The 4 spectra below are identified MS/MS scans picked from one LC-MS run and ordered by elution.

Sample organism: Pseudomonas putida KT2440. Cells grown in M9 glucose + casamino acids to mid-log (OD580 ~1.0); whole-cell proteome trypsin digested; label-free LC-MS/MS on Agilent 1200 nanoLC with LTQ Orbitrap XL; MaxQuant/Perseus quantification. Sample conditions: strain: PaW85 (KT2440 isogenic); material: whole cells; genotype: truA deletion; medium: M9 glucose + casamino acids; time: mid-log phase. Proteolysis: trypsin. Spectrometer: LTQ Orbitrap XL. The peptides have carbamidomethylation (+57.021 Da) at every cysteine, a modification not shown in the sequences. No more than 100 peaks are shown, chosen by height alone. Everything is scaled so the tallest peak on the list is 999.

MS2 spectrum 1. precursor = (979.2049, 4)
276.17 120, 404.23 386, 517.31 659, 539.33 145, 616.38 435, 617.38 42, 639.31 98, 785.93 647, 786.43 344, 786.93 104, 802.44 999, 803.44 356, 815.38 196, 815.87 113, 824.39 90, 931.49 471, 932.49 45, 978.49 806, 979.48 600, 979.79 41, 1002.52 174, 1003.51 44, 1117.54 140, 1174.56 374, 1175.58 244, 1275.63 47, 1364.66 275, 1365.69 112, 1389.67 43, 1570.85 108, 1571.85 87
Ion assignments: 276.17 [y2+], 404.23 [y3+], 517.31 [y4+], 616.38 [y5+], 802.44 [y7+], 931.49 [y8+], 1002.52 [y9+], 1117.54 [y10+], 1174.56 [y11+], 1275.63 [y12+], 1389.67 [y13+], 639.31 [b5+], 824.39 [b14++], 815.38 [b14-H2O++], 617.38 [y5+ 13C], 803.44 [y7+ 13C], 815.87 [b14-H2O++ 13C], 932.49 [y8+ 13C], 1003.51 [y9+ 13C]
Proposed peptides:
1) FSQYLLDSDKGYETVMQMGQTTNTGDAEGEVLQTR with an M+1 precursor	0.85
2) FSQYLLDSDKGYETVMQMGQTTTTADAEGEVLQTR	0.05
More than one peptide fits the precursor and some of the fragments.
Mods: none | Bonds covered: 13 of 34 | Order not fixed by the main ion series: F1-L5, L6-T14, V15-T22, G29-E30, T34-R35

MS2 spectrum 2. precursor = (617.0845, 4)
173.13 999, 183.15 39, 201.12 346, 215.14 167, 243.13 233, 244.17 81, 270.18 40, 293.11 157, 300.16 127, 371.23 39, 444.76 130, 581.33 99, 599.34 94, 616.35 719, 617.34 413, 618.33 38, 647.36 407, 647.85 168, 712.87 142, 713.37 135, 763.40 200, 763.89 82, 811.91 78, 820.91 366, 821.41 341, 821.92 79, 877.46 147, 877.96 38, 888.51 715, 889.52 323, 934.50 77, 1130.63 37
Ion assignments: 888.51 [y8+], 444.76 [y8++], 1130.63 [y10+], 647.36 [y11++], 712.87 [y12++], 763.40 [y13++], 820.91 [y14++], 877.46 [y15++], 201.12 [b2+], 599.34 [b6+], 811.91 [y14-H2O++], 581.33 [b6-H2O+], 173.13 [a2+], 215.14 [int. LE-CO], 243.13 [int. LE], 270.18 [int. GVL], 293.11 [int. YE], 300.16 [int. LEG], 647.85 [y11++ 13C], 713.37 [y12++ 13C], 763.89 [y13++ 13C], 821.41 [y14++ 13C], 877.96 [y15++ 13C], 889.52 [y8+ 13C]
Proposed peptides:
1) SILEGVLLDTMYEIPSKKDVSK	0.90
Mods: none | Bonds covered: 9 of 21 | Source protein: ATP-dependent Clp protease ATP-binding subunit ClpX (clpX, Q88KI9) | Protein's organism: Pseudomonas putida | Order not fixed by the main ion series: S1-I2, L3-V6, E13-I14, P15-K22

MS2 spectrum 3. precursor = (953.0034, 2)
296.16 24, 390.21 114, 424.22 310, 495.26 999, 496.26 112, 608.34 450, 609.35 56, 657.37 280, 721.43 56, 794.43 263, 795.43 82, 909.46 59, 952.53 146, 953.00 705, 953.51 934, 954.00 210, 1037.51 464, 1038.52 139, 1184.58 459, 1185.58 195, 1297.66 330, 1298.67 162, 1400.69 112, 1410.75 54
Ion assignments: 390.21 [y4+], 657.37 [y7+], 794.43 [y8+], 909.46 [y9+], 1037.51 [y11+], 1184.58 [y12+], 1297.66 [y13+], 1410.75 [y14+], 296.16 [b3+], 424.22 [b4+], 495.26 [b5+], 608.34 [b6+], 721.43 [b7+], 953.00 [precursor++], 496.26 [b5+ 13C], 609.35 [b6+ 13C], 795.43 [y8+ 13C], 953.51 [precursor++ 13C], 1038.52 [y11+ 13C], 1185.58 [y12+ 13C], 1298.67 [y13+ 13C]
Proposed peptides:
1) [Gln->pyro-Glu]-QAIQALLFGADHPAVTGGR	0.99
Mods: cyclisation to pyroglutamate on the N-terminus | Bonds covered: 10 of 18 | Source protein: Aminotransferase (amaC, Q88GX7) | Protein's organism: Pseudomonas putida | Order not fixed by the main ion series: Q1-I3, G9-A10, P13-V15, T16-R19

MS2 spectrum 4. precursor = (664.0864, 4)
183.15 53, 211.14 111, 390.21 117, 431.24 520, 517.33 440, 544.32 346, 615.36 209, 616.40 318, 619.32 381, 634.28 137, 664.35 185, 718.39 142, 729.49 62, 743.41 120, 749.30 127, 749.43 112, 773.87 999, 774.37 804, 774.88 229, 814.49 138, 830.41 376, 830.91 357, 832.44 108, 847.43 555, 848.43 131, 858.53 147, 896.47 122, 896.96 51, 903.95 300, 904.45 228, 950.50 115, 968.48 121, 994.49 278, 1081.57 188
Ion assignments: 390.21 [y3+], 634.28 [y5+], 749.30 [y6+], 773.87 [y13++], 830.41 [y14++], 903.95 [y15++], 968.48 [y16++], 619.32 [b5+], 718.39 [b6+], 847.43 [b7+], 994.49 [b8+], 832.44 [b14++], 896.47 [b15++], 774.37 [y13++ 13C], 774.88 [y13++ 13C2], 830.91 [y14++ 13C], 848.43 [b7+ 13C], 896.96 [b15++ 13C], 904.45 [y15++ 13C]
Proposed peptides:
1) YRDALVEFLSARLEQLDEDSQR	0.90
Mods: none | Bonds covered: 10 of 21 | Source protein: Histidine--tRNA ligase (hisS, Q88PJ6) | Protein's organism: Pseudomonas putida | Order not fixed by the main ion series: Y1-L5, S10-E14, E18-D19, S20-R22